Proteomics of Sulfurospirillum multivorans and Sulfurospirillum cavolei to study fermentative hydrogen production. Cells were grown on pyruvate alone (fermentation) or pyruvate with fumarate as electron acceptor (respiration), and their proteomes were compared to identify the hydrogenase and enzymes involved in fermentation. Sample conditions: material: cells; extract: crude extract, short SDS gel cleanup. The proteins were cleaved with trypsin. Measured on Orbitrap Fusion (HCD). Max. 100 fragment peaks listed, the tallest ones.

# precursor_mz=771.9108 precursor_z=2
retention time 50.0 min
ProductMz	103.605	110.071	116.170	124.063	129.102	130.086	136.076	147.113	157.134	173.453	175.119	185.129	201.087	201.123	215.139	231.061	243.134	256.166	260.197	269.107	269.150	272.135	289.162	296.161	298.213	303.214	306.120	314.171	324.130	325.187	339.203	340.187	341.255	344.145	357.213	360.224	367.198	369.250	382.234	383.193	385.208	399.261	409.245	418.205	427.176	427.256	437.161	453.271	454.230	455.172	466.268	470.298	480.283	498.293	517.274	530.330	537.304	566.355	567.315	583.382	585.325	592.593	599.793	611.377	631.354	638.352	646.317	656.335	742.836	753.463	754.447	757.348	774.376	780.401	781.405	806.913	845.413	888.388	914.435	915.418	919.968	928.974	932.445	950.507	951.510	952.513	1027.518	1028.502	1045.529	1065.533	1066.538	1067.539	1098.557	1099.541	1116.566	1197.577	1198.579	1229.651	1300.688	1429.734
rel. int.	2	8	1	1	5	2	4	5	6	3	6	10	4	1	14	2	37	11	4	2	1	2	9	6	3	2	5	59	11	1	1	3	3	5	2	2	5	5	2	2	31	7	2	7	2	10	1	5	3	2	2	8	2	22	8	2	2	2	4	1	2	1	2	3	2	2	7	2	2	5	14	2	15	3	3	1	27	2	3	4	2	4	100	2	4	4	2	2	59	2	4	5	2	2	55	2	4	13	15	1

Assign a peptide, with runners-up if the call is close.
{"IEALAISAQEVENR": "confident, 99%"}

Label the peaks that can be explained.
157.134	internal-AL-CO
175.119	y1
185.129	internal-AL
201.087	internal-EA
201.123	internal-IS
215.139	a2
243.134	b2
256.166	internal-ALA
272.135	y2-NH3
289.162	y2
296.161	b3-H2O
298.213	internal-LAI
314.171	b3
369.250	internal-ALAI
385.208	internal-EALA
399.261	a4
409.245	b4-H2O
418.205	y3
427.256	b4
470.298	a5
480.283	b5-H2O
498.293	b5
517.274	y4
583.382	a6
611.377	b6
646.317	y5
757.348	y6-NH3
774.376	y6
845.413	y7
914.435	y8-H2O
915.418	y8-NH3
932.445	y8
1027.518	y9-H2O
1028.502	y9-NH3
1045.529	y9
1098.557	y10-H2O
1099.541	y10-NH3
1116.566	y10
1229.651	y11
1300.688	y12
1429.734	y13

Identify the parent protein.
Methyl-accepting chemotaxis protein (SMUL_0302, A0AA86AJU1, Sulfurospirillum multivorans), residues 567 to 580.